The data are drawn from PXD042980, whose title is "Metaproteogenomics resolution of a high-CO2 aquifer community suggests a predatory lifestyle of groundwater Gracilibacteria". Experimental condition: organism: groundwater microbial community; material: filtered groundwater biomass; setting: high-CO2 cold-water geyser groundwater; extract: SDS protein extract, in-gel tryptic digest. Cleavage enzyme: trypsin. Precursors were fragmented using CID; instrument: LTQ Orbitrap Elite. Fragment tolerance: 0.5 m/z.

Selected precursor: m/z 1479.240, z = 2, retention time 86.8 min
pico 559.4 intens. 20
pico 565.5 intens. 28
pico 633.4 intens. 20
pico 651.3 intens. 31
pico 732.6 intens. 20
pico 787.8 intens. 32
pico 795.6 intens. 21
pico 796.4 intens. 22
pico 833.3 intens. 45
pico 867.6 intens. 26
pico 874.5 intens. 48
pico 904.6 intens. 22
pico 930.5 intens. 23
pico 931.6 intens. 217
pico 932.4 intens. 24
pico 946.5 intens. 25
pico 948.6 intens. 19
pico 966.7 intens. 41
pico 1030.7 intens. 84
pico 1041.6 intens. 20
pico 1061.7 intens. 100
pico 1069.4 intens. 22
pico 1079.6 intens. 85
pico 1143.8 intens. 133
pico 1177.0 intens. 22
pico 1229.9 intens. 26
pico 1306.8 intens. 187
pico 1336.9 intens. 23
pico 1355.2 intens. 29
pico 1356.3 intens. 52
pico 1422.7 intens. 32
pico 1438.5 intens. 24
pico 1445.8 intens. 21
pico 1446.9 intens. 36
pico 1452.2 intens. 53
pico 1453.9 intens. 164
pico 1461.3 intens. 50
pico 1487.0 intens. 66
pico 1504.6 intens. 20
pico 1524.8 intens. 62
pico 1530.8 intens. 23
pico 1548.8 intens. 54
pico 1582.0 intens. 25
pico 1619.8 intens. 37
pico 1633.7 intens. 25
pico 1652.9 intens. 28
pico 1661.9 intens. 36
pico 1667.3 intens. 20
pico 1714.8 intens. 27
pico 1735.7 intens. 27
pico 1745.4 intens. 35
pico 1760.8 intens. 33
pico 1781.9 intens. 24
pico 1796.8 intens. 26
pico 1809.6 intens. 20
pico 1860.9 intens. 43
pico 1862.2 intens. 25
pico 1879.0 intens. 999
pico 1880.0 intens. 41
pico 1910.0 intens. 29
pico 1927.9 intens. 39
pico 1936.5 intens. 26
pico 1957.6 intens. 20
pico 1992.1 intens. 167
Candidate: M[+15.9949]VFAGELDSLPEQAFYLVGSIDEVIAK
Confidence: 99%
Next best: -
PTMs: oxidation on M1 | Monoisotopic mass: 2956.4780 Da | Cleavages seen: 13 of 26 | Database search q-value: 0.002 | Observed mass: 2956.465 Da | Order not shown by the fragments: M1-V2, F3-E6, L7-S9, P11-E12, S20-D22, E23-K27
Identified fragments: y5 at 559.4; b6-H2O at 633.4; b6 at 651.3; y8 at 874.5; y9 at 931.6; y9 M+1 at 932.4; b9-H2O at 948.6; y10 at 1030.7; b10-H2O at 1061.7; b10 at 1079.6; y11 at 1143.8; y12 at 1306.8; y25++ at 1356.3; y13 at 1453.9; y14 at 1524.8; y15 at 1652.9; b16-H2O at 1796.8; y17-H2O at 1860.9; y17 at 1879.0; y17 M+1 at 1880.0; b17-H2O at 1910.0; b17 at 1927.9; y18 at 1992.1